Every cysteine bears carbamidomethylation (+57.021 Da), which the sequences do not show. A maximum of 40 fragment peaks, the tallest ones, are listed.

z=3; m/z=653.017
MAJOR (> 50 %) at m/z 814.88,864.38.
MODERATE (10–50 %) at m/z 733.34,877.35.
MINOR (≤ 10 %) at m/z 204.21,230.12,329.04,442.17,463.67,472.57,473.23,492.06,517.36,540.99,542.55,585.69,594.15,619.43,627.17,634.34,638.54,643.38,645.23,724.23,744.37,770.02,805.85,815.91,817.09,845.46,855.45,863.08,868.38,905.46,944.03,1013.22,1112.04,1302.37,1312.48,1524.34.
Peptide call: TKVYYDQDVTVKALEGK [high]
Elemental formula: C88H141N21O29
Matched intensity: 89%
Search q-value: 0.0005
Source protein: Ketol-acid reductoisomerase (NADP(+)) (ilvC, A0A2T5IKW6)
Measured neutral mass: 1956.029 Da
Stretches of unproven order: Y5-D6, Q7-D8, A13-E15, G16-K17
What each peak is:
204.21 → y2
230.12 → b2
329.04 → b3
463.67 → y9-18^2+
472.57 → y9^2+
492.06 → b4
517.36 → y5
594.15 → y11^2+
619.43 → y16^3+
645.23 → y6
733.34 → y13^2+
744.37 → y7
770.02 → b6
805.85 → y14-18^2+
814.88 → y14^2+
845.46 → y8
855.45 → y15-18^2+
864.38 → y15^2+
868.38 → b15-18^2+
877.35 → b15^2+
1013.22 → b8
1312.48 → b11

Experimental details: The sample is from Trichococcus patagoniensis. The sample: strain: DSM 18806T; material: cells; treatment: growth at 0 °C; extract: French press lysate, in-gel tryptic digest; fraction: gel slice c. Enzyme used for proteolysis: trypsin. Setup: LTQ Orbitrap, CID. MS2 resolution: low (0.5 m/z tolerance).